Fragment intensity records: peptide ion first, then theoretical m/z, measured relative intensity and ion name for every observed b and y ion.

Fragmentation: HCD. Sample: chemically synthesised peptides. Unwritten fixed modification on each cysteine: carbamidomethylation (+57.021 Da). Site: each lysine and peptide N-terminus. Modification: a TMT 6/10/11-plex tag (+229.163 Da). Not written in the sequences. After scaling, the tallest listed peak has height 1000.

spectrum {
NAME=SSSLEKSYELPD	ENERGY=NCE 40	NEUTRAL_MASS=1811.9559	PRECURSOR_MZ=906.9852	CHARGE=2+
{231.098, 520} y2, {317.202, 200} b1, {344.182, 40} y3, {404.234, 120} b2
{491.266, 220} b3, {545.829, 180} b6++, {589.345, 350} b7++, {604.350, 150} b4
{670.877, 370} b8++, {733.393, 300} b5, {735.398, 1000} b9++, {791.940, 110} b10++
{1080.578, 10} y7, {1090.651, 30} b6, {1177.683, 20} b7, {1340.746, 20} b8
{1469.789, 30} b9
}

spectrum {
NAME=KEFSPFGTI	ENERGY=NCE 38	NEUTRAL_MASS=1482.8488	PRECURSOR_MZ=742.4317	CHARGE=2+
{132.102, 90} y1, {233.150, 180} y2, {290.171, 20} y3, {437.239, 20} y4
{475.789, 1000} b4++, {524.316, 200} b5++, {534.292, 150} y5, {587.428, 130} b1
{597.850, 600} b6++, {621.324, 30} y6, {626.361, 650} b7++, {676.884, 230} b8++
{716.471, 140} b2, {863.539, 140} b3, {950.571, 210} b4, {1194.692, 40} b6
{1251.714, 40} b7
}

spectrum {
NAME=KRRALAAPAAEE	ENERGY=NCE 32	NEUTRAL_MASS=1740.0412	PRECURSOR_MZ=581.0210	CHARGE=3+
{148.060, 558} y1, {277.103, 82} y2, {348.140, 49} y3, {450.319, 33} b3++
{516.230, 82} y5, {577.898, 33} b6++, {613.417, 246} b7++, {661.943, 33} b8++
{697.461, 574} b9++, {732.980, 1000} b10++, {797.501, 656} b11++
}

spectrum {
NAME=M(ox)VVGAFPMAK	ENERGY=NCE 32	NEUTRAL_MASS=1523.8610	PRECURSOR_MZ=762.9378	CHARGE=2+
{376.276, 280} y1, {377.206, 200} b1, {411.741, 20} y5++, {447.313, 200} y2
{476.274, 170} b2, {575.342, 210} b3, {578.353, 30} y3, {632.364, 90} b4
{675.406, 1000} y4, {703.401, 220} b5, {822.474, 420} y5, {850.469, 290} b6
{893.512, 150} y6, {950.533, 550} y7, {1049.602, 400} y8, {1078.563, 60} b8
{1148.670, 270} y9
}

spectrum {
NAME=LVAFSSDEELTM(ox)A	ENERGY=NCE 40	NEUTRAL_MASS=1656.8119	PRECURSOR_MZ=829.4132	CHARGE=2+
{237.090, 400} y2, {338.138, 200} y3, {343.254, 710} b1, {442.323, 720} b2
{513.360, 1000} b3, {660.428, 700} b4, {747.460, 340} b5, {834.492, 160} b6
{949.519, 650} b7, {1078.562, 330} b8, {1207.604, 300} b9
}

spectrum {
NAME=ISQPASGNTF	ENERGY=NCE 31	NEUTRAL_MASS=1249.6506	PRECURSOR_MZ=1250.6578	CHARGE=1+
{267.134, 10} y2, {343.254, 290} b1, {430.286, 340} b2, {525.230, 30} y5
{558.345, 1000} b3, {655.398, 100} b4, {693.320, 490} y7, {726.435, 350} b5
{813.467, 240} b6, {821.379, 20} y8, {870.488, 140} b7, {908.411, 20} y9
{984.531, 260} b8, {1085.579, 130} b9
}

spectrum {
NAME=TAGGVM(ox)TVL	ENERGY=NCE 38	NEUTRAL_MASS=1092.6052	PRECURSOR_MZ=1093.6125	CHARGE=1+
{231.170, 20} y2, {331.218, 520} b1, {402.255, 430} b2, {459.276, 340} b3
{479.253, 10} y4, {516.298, 1000} b4, {615.366, 790} b5, {762.402, 100} b6
{863.449, 60} b7, {962.518, 10} b8
}

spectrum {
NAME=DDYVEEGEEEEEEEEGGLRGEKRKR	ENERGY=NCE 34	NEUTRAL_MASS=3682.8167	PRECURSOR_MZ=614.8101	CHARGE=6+
{175.119, 70} y1, {345.197, 90} b1, {460.224, 1000} b2, {520.007, 10} y9+++
{523.372, 60} y4++, {532.377, 10} y2, {539.014, 130} y10+++, {582.028, 80} y11+++
{623.287, 820} b3, {625.043, 130} y12+++, {668.057, 100} y13+++, {711.071, 130} y14+++
{722.356, 350} b4, {754.085, 110} y15+++, {797.099, 60} y16+++, {808.018, 10} y10++
{840.114, 30} y17+++, {851.398, 190} b5, {980.441, 30} b6, {1037.463, 20} b7
{1066.103, 10} y14++
}

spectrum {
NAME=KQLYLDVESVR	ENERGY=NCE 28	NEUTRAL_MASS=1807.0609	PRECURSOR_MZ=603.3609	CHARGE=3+
{175.119, 300} y1, {274.187, 30} y2, {294.218, 110} b1++, {358.247, 160} b2++
{361.219, 220} y3, {414.789, 260} b3++, {490.262, 30} y4, {496.321, 220} b4++
{552.863, 140} b5++, {589.330, 510} y5, {610.376, 1000} b6++, {659.910, 110} b7++
{704.357, 70} y6, {724.432, 300} b8++, {767.948, 130} b9++, {817.441, 100} y7
{980.505, 70} y8, {1093.589, 20} y9, {1221.647, 20} y10
}

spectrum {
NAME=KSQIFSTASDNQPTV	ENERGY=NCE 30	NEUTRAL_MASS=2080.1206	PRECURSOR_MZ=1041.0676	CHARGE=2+
{219.134, 130} y2, {316.187, 590} y3, {444.245, 30} y4, {558.288, 10} y5
{587.428, 80} b1, {625.879, 100} b7++, {661.398, 140} b8++, {674.460, 20} b2
{704.914, 90} b9++, {760.347, 10} y7, {762.427, 460} b10++, {802.519, 70} b3
{819.449, 400} b11++, {883.478, 1000} b12++, {915.603, 130} b4, {932.004, 30} b13++
{982.528, 70} b14++, {1062.671, 100} b5, {1149.703, 50} b6, {1250.751, 50} b7
{1321.788, 70} b8, {1408.820, 40} b9, {1523.847, 60} b10, {1637.890, 50} b11
{1765.948, 80} b12
}

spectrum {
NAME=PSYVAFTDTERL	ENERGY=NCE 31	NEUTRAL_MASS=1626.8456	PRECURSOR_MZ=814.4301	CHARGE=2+
{132.102, 20} y1, {288.203, 210} y2, {414.255, 160} b2, {417.246, 40} y3
{518.293, 1000} y4, {577.318, 270} b3, {633.320, 60} y5, {676.387, 340} b4
{734.368, 80} y6, {747.424, 310} b5, {748.883, 390} b11++, {881.436, 110} y7
{894.492, 240} b6, {952.473, 230} y8, {995.540, 90} b7, {1051.542, 120} y9
{1110.567, 540} b8, {1211.615, 50} b9, {1214.605, 90} y10, {1301.637, 80} y11
{1340.657, 100} b10
}

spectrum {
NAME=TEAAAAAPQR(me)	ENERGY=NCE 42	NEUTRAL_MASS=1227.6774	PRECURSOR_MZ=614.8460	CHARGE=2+
{189.135, 1000} y1, {331.218, 260} b1, {414.246, 190} y3, {460.260, 410} b2
{485.283, 130} y4, {531.298, 290} b3, {556.320, 130} y5, {602.335, 640} b4
{673.372, 840} b5, {698.394, 150} y7, {744.409, 810} b6, {769.432, 360} y8
{815.446, 730} b7, {898.474, 260} y9
}

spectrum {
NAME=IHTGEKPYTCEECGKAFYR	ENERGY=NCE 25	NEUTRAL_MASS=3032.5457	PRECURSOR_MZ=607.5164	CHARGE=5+
{175.119, 140} y1, {240.660, 230} b2++, {291.184, 140} b3++, {319.695, 120} b4++
{338.182, 40} y2, {343.254, 270} b1, {375.566, 620} b6+++, {377.537, 10} y7+++
{384.216, 250} b5++, {407.917, 160} b7+++, {457.276, 30} y5++, {462.271, 160} b8+++
{480.313, 330} b2, {485.251, 30} y3, {485.787, 280} y6++, {495.954, 70} b9+++
{516.909, 30} y10+++, {556.288, 70} y4, {562.845, 1000} b6++, {565.803, 640} y7++
{581.361, 20} b3, {592.311, 70} b11+++, {611.371, 30} b7++
}

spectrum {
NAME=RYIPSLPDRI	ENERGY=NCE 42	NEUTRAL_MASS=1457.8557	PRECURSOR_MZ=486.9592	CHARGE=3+
{132.102, 50} y1, {193.639, 1000} b1++, {250.645, 100} y4++, {275.171, 460} b2++
{288.203, 710} y2, {331.713, 190} b3++, {380.239, 220} b4++, {386.271, 310} b1
{399.229, 30} y7++, {403.230, 130} y3, {423.755, 710} b5++, {480.297, 290} b6++
{500.283, 880} y4, {528.824, 20} b7++, {549.335, 180} b2, {586.337, 360} b8++
{613.367, 140} y5, {662.419, 120} b3, {700.399, 260} y6, {759.471, 10} b4
{797.452, 400} y7, {846.503, 200} b5, {910.536, 20} y8, {959.588, 50} b6
{1073.599, 20} y9
}